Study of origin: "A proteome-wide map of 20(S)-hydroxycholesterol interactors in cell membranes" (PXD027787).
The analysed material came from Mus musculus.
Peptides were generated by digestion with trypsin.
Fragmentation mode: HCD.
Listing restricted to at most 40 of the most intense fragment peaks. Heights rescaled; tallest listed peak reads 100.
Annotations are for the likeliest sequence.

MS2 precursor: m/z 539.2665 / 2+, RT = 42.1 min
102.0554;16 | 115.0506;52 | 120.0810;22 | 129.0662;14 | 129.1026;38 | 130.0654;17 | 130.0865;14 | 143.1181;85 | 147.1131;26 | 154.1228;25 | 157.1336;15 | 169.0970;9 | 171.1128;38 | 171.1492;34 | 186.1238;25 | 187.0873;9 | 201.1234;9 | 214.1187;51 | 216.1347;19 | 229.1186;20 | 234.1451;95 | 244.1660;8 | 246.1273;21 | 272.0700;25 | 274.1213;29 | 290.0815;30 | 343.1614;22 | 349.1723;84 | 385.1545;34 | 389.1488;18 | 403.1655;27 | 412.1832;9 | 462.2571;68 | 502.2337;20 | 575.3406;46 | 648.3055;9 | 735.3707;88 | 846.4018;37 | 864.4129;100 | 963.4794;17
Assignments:
147.1131 → y1 +K
234.1451 → y2 +S
349.1723 → y3 +D
462.2571 → y4 +L
575.3406 → y5 +L
735.3707 → y6 +C(cam)
864.4129 → y7 +E
963.4794 → y8 +V
115.0506 → b1 +(carb)-A
214.1187 → b2 +V
343.1614 → b3 +E
129.1026 → y1-H2O
130.0865 → y1-NH3
216.1347 → y2-H2O
846.4018 → y7-H2O
186.1238 → a2
201.1234 → int VE-CO
229.1186 → int VE
246.1273 → int C(cam)L-CO
272.0700 → int EC(cam)-H2O
274.1213 → int C(cam)L
290.0815 → int EC(cam)
385.1545 → int EC(cam)L-H2O
389.1488 → int VEC(cam)
403.1655 → int EC(cam)L
502.2337 → int VEC(cam)L
102.0554 → imm(E)
Candidates, best first:
#1 (carb)-AVEC(cam)LLDSK, 90%
Mods: carbamylation on the N-terminus and carbamidomethylation on C4; Precursor error: +1.1 ppm; Intensity explained: 78%; Bonds covered: 8 of 8; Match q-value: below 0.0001; Protein: Translocation protein SEC62 (Sec62, Q8BU14); Location: 52-60; Protein's organism: Mus musculus; Measured neutral mass: 1076.518 Da; Order taken from the database: none